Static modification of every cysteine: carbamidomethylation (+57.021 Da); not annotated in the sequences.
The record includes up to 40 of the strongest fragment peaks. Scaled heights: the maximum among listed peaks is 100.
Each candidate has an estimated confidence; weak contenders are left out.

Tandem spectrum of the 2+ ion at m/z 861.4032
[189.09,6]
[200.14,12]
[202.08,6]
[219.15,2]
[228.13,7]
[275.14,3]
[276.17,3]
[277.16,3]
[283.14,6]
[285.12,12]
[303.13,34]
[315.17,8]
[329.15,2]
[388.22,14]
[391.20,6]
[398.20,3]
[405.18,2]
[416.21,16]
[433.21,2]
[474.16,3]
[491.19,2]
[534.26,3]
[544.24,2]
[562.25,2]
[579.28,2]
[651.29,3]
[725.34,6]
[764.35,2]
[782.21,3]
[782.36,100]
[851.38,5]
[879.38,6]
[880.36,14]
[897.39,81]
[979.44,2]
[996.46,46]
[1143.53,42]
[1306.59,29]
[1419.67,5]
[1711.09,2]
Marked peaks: {"y2": 276.17, "y6": 725.34, "y7": 782.36, "y8": 897.39, "y9": 996.46, "y10": 1143.53, "y11": 1306.59, "y12": 1419.67, "b2": 189.09, "b3": 303.13, "b4": 416.21, "b5": 579.28, "y5-NH3": 651.29, "y7-H2O": 764.35, "y8-H2O": 879.38, "y8-NH3": 880.36, "b3-H2O": 285.12, "b4-H2O": 398.20, "b5-NH3": 562.25, "a3": 275.14, "a4": 388.22, "int NL-CO": 200.14, "int SN": 202.08, "int NL": 228.13, "int LY": 277.16, "int SNL": 315.17, "int VN[Deamidated]GG": 329.15, "int NLY": 391.20}
Peptide: TSNLYFVN[Deamidated]GGNFMTR
Conf.: very high
Modifications: deamidation on N8
Theoretical neutral mass: 1720.7879 Da
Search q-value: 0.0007
Organism: Leishmania mexicana
Measured neutral mass: 1720.792 Da

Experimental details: The specimen is from Leishmania mexicana MHOM/GT/2001/U1103. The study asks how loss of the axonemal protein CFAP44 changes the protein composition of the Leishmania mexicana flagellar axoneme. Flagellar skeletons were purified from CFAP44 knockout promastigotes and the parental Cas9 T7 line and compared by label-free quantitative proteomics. Sample conditions: strain: MHOM/GT/2001/U1103 Cas9 T7; material: flagellar skeletons (axonemes) of promastigotes; genotype: parental (Cas9 T7); extract: detergent- and salt-insoluble flagellar skeleton fraction. Proteolytic enzyme: trypsin. For these measurements the instrument was Q Exactive and fragmentation was done by HCD.